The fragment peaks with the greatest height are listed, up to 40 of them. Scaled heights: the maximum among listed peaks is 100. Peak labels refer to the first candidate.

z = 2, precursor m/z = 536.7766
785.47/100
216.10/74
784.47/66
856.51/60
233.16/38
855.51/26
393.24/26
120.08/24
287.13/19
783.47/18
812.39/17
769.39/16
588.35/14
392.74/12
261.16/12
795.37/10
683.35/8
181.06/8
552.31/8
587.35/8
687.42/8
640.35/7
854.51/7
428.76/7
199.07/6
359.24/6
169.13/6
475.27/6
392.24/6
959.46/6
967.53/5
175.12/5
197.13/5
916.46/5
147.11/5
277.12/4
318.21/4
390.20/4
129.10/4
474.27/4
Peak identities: y1 +K 147.11, y2 +K[Carbamyl] 318.21, y4 +AY 552.31, y5 +M 683.35, y6 +E 812.39, y7 +F 959.46, b2 +LF 261.16, b3 +E 390.20, y1-H2O 129.10, y6-NH3 795.37, a2 233.16, F immonium 120.08
Possible peptides:
  LFEMAYK[Carbamyl]K (moderate)

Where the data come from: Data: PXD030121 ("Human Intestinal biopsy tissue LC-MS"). Taxonomy: Homo sapiens. Enzyme used for proteolysis: trypsin. Acquisition: HCD on Orbitrap Exploris 480.